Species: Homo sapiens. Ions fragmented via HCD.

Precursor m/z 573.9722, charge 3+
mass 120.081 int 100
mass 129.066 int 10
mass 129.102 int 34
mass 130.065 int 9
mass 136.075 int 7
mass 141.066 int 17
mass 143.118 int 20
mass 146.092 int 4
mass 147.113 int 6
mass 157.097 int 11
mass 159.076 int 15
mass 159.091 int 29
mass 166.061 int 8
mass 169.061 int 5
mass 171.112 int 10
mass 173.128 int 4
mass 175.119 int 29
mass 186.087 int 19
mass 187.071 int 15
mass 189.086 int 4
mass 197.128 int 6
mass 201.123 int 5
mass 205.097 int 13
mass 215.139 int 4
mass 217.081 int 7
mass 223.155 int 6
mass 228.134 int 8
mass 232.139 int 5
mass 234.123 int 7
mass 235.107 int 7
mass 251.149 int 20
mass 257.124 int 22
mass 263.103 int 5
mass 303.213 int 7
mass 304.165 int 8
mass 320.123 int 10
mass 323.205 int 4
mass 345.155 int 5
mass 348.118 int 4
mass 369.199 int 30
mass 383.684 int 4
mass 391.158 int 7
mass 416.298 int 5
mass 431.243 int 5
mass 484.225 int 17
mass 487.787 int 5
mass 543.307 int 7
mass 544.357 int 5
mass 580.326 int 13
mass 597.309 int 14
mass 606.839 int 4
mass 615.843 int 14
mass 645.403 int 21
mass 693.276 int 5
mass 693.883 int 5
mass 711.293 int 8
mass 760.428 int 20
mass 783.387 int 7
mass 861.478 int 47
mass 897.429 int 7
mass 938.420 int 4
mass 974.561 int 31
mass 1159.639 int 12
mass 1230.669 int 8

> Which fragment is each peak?
immonium F (120.081); internal AG (129.066); internal GV-CO (129.102); internal VA-CO (143.118); internal GV (157.097); a2+ (159.076); b2-H2O+ (169.061); internal VA (171.112); y1+ (175.119); internal GQ (186.087); b2+ (187.071); internal TD-CO (189.086); internal LT-H2O (197.128); internal FG (205.097); internal LT (215.139); internal TD (217.081); internal GVA (228.134); internal DF-CO (235.107); internal AGQ (257.124); internal DF (263.103); y2+ (303.213); internal FGV (304.165); internal DFG (320.123); y5++ (323.205); b4+ (391.158); y3+ (416.298); y7++ (431.243); y8++ (487.787); y4+ (544.357); y10++ (580.326); y11-H2O++ (606.839); y11++ (615.843); y5+ (645.403); y13++ (693.883); y6+ (760.428); y7+ (861.478); y8+ (974.561); y10+ (1159.639); y11+ (1230.669)

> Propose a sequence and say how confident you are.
{"ADFGVAGQLTDTQIKR": "99%"}

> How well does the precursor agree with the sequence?
The error is -0.2 ppm relative to the theoretical m/z of 573.9723.

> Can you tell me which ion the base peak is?
m/z 120.081 is assigned as immonium F, that is, the immonium ion of phenylalanine.

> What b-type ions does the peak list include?
b2 and b4.

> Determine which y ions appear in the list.
y1, y2, y3, y4, y5, y6, y7, y8, y10, y11 and y13.